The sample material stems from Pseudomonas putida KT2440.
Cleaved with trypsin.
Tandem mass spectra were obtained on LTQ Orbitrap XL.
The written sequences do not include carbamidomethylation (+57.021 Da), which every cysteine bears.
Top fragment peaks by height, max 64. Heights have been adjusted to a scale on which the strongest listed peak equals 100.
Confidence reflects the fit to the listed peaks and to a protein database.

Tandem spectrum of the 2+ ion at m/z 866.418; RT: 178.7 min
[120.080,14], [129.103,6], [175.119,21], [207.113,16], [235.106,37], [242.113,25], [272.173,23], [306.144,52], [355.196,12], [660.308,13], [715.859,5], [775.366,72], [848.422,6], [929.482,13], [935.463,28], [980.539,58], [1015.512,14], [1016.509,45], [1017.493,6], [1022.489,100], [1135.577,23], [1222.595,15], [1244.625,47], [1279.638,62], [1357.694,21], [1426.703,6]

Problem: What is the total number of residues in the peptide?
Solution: It has 17 residues.

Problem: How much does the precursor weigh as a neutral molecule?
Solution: 1730.821 Da, obtained as 2 × (m/z − 1.00728).

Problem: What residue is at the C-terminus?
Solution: It is arginine (R).

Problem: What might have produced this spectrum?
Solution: SFAFGSISSTSGSLMPR
Posterior probability: 99%
Could also be: nothing close

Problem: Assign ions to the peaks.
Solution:
ion	m/z
imm(F)	120.080
y1+	175.119
a2+	207.113
b2+	235.106
y2+	272.173
b3+	306.144
y8+	848.422
y9+	935.463
y10+	1022.489
y11+	1135.577
y12+	1222.595
y13+	1279.638
y14+	1426.703

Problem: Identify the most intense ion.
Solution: It is y10+ at m/z 1022.489: the last 10 residues (SSTSGSLMPR), charge 1+.

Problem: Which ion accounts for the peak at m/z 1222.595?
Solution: The peak at m/z 1222.595 is assigned to y12+, which represents the last 12 residues (SISSTSGSLMPR), charge 1+.

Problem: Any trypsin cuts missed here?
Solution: It has none.

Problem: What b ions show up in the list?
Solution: b2 and b3.